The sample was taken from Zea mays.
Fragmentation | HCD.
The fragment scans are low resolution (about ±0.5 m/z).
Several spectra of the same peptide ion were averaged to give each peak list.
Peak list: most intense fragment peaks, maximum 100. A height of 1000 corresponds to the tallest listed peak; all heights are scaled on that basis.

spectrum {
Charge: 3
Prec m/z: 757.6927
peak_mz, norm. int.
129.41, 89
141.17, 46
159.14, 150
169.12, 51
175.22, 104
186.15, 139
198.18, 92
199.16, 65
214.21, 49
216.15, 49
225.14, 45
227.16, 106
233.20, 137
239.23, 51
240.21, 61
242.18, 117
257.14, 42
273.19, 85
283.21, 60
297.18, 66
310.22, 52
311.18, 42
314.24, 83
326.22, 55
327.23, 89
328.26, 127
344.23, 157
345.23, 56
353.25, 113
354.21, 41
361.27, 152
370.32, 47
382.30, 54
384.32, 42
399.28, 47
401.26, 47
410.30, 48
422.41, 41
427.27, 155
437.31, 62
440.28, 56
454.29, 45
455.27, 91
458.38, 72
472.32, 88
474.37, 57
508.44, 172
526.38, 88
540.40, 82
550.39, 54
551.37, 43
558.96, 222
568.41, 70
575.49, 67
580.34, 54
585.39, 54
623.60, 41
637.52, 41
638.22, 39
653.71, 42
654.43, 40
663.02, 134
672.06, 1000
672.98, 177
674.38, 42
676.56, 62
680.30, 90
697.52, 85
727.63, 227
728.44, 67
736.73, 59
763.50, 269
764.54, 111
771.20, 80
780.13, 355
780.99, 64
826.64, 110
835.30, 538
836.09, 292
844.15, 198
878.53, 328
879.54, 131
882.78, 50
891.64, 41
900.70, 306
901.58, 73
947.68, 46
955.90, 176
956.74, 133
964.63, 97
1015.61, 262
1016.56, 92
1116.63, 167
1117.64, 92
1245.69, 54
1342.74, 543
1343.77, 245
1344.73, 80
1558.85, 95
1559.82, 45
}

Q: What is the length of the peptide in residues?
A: A total of 20 residues.

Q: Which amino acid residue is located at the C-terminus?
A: Arginine [R].

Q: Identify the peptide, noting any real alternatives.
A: ASGQQLQSEPETHDSTTIWR
Conf.: very strong, 99%

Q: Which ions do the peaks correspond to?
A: 175.22 -> y1+, 361.27 -> y2+, 474.37 -> y3+, 575.49 -> y4+, 676.56 -> y5+, 763.50 -> y6+, 382.30 -> y6++, 878.53 -> y7+, 1015.61 -> y8+, 508.44 -> y8++, 1116.63 -> y9+, 558.96 -> y9++, 1245.69 -> y10+, 623.60 -> y10++, 1342.74 -> y11+, 672.06 -> y11++, 1558.85 -> y13+, 780.13 -> y13++, 844.15 -> y14++, 900.70 -> y15++, 964.63 -> y16++, 216.15 -> b3+, 344.23 -> b4+, 472.32 -> b5+, 585.39 -> b6+, 697.52 -> b13++, 663.02 -> y11-H2O++, 727.63 -> y12-H2O++, 141.17 -> b2-H2O+, 198.18 -> b3-H2O+, 326.22 -> b4-H2O+, 327.23 -> b4-NH3+, 454.29 -> b5-H2O+, 455.27 -> b5-NH3+, 568.41 -> b6-NH3+, 764.54 -> y6+ M+1, 879.54 -> y7+ M+1, 1016.56 -> y8+ M+1, 1117.64 -> y9+ M+1, 1343.77 -> y11+ M+1, 1559.82 -> y13+ M+1

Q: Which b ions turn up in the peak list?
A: b3, b4, b5, b6 and b13.

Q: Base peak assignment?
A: m/z 672.06 = y11++; the last 11 residues (PETHDSTTIWR), charge 2+.

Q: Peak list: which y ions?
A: y1, y2, y3, y4, y5, y6, y7, y8, y9, y10, y11, y13, y14, y15 and y16.

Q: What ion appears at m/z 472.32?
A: m/z 472.32: b5+, the first 5 residues (ASGQQ), charge 1+.